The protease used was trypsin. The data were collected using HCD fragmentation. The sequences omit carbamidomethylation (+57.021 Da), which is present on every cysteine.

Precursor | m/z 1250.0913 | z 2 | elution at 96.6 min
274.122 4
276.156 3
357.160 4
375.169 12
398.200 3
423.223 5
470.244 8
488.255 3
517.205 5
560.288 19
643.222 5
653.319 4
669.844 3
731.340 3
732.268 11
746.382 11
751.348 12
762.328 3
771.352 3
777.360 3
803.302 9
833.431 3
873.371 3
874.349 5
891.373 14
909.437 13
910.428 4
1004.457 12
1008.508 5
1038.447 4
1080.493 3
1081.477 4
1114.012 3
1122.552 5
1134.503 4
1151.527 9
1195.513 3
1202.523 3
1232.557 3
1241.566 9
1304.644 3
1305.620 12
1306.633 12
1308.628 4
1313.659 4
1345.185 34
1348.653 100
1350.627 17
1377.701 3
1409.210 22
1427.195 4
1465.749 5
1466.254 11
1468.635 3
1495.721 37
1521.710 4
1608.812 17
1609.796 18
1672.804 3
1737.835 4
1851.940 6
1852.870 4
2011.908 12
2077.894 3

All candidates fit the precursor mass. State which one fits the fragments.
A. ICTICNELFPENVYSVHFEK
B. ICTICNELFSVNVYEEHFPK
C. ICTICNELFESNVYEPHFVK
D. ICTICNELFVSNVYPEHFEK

A
Matching the b and y ions to the spectrum gives 19 for A, 12 for B, 12 for C and 15 for D.

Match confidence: very strong, 99%
Explained peaks:
b2: 274.122
y2: 276.156
b3-18: 357.160
b3: 375.169
y3: 423.223
b4-18: 470.244
b4: 488.255
int ICNE: 517.205
y4: 560.288
y6: 746.382
b6: 762.328
b7-18: 873.371
b7-17: 874.349
b7: 891.373
y7: 909.437
b8: 1004.457
y8: 1008.508
y9: 1122.552
b9-17: 1134.503
b9: 1151.527
precursor-17^2: 1241.566
y11: 1348.653
y12: 1495.721
y13: 1608.812
y14: 1737.835
y16: 2011.908